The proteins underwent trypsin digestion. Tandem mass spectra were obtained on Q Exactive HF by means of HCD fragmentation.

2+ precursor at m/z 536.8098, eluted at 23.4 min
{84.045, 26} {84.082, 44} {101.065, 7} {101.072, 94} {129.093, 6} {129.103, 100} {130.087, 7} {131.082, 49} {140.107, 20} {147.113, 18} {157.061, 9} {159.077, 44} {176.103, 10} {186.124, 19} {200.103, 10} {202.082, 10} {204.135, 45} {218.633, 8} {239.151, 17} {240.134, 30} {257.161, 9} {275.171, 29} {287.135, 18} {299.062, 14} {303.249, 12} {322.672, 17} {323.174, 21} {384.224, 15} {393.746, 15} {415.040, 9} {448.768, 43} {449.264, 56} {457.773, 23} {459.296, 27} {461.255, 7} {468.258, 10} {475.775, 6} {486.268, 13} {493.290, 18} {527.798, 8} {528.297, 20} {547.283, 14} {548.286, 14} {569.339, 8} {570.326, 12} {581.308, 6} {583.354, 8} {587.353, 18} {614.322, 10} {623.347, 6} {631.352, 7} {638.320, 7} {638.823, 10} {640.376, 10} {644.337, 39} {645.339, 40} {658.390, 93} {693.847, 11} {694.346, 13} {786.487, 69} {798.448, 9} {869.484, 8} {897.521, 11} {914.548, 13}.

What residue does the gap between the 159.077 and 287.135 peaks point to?
Between the peaks lies a gap of 128.058, matching glutamine (Q), for which the residue mass is 128.059.

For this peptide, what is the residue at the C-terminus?
K, lysine.

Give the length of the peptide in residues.
Number of residues: 10.

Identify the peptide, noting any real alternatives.
SAQKAQK(+56.03)AGK (confidence 0.90)

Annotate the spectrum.
147.113 [y1 +K], 204.135 [y2 +G], 275.171 [y3 +A], 459.296 [y4 +K(+56.03)], 587.353 [y5 +Q], 658.390 [y6 +A], 786.487 [y7 +K], 393.746 [y7^2], 914.548 [y8 +Q], 457.773 [y8^2], 493.290 [y9^2 +A], 159.077 [b2 +SA], 287.135 [b3 +Q], 486.268 [b5 +KA], 614.322 [b6 +Q], 798.448 [b7 +K(+56.03)], 869.484 [b8 +A], 129.103 [y1-H2O], 130.087 [y1-NH3], 186.124 [y2-H2O], 257.161 [y3-H2O], 570.326 [y5-NH3], 897.521 [y8-NH3], 449.264 [y8-NH3^2], 468.258 [b5-H2O], 131.082 [a2], 527.798 [parent-H2O^2], 528.297 [parent-NH3^2], 200.103 [int(AQ)], 384.224 [int(AQK(+56.03))], 84.045 [Q-NH3 immonium], 84.082 [K-NH3 immonium], 101.072 [Q immonium]

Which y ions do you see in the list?
y1, y2, y3, y4, y5, y6, y7, y8 and y9.

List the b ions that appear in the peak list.
b2, b3, b5, b6, b7 and b8.

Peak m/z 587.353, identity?
The ion observed at m/z 587.353 is y5. It represents the last 5 residues (QKAGK), charge 1+.